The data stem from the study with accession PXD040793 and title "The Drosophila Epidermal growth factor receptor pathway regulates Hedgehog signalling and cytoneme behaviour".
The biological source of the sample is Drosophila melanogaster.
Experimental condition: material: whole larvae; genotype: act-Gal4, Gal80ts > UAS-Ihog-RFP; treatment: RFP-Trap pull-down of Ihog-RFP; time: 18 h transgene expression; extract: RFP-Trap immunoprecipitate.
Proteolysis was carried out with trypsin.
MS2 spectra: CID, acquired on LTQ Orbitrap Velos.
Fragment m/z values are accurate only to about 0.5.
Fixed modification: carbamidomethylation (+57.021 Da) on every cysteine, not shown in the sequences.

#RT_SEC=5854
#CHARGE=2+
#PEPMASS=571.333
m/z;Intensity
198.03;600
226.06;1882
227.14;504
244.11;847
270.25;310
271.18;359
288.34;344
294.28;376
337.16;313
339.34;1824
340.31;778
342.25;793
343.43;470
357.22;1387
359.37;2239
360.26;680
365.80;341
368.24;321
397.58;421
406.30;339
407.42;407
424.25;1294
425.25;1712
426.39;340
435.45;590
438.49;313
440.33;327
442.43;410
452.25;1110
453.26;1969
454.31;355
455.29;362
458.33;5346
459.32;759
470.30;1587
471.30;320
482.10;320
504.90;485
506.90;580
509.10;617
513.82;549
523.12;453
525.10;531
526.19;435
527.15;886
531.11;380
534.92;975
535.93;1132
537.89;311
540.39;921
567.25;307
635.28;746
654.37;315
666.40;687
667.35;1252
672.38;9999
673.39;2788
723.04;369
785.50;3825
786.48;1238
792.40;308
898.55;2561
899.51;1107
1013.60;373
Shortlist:
  QDLIDVVALR, secure, 99%
Mods: none | Bond coverage: 7 of 9 | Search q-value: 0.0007 | Precursor neutral mass: 1140.651 Da | Stretches of unproven order: D5-V6, L9-R10
Fragment assignments:
- y6, 672.38
- y4, 458.33
- y7, 785.50
- y6 iso1, 673.39
- y8, 898.55
- y3, 359.37
- b4-NH3, 453.26
- b2-H2O, 226.06
- b4, 470.30
- b3, 357.22
- b6-NH3, 667.35
- y7 iso1, 786.48
- b4-H2O, 452.25
- y8 iso1, 899.51
- y5-NH3, 540.39
- b2, 244.11
- y3-NH3, 342.25
- y4 iso1, 459.32
- b6-H2O, 666.40
- y3 iso1, 360.26
- y9, 1013.60
- y2-NH3, 271.18
- b4-NH3 iso1, 454.31
- y2, 288.34
- y4-H2O, 440.33
- b4 iso1, 471.30
- y6-H2O, 654.37
- y2-H2O, 270.25
- b5-H2O, 567.25